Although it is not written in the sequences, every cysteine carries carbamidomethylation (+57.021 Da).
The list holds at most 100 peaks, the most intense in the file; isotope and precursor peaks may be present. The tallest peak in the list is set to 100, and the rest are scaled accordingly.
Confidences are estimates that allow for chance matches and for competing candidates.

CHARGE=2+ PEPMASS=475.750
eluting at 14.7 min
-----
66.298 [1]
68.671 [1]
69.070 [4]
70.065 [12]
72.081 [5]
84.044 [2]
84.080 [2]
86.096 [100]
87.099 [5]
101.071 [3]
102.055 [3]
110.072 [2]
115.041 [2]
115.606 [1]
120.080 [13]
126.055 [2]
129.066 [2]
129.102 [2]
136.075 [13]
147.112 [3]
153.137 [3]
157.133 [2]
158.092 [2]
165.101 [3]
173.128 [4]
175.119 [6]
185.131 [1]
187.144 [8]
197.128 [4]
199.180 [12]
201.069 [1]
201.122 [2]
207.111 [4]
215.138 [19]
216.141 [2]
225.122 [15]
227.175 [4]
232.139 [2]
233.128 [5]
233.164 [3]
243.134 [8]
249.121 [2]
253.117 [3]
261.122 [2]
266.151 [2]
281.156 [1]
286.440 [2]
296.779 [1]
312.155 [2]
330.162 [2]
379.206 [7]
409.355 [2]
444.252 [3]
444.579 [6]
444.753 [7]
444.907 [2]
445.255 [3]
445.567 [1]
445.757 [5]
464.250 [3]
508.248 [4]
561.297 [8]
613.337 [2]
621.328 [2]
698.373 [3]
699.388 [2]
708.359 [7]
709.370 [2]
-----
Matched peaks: y1 +R 175.119 | y2 +G 232.139 | y3 +F 379.206 | y4 +E 508.248 | y5 +I 621.328 | y6 +S 708.359 | b2 +IE 243.134 | b3 +S 330.162 | y1-NH3 158.092 | b2-H2O 225.122 | b3-H2O 312.155 | a2 215.138 | int SI-CO 173.128 | int SI 201.122 | E-H2O immonium 84.044 | L/I immonium 86.096 | E immonium 102.055 | F immonium 120.080 | L/I immonium iso1 87.099 | a2 iso1 216.141
Leading candidate: IESIEFGR (secure)
Elemental formula: C42H67N11O14
Explained intensity: 56%
Backbone bonds with an ion: 6 of 7
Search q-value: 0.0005
Observed mass: 949.485 Da
Order not fixed by the main ion series: I1-E2

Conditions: The sample was digested using trypsin. Acquisition: HCD on Q Exactive.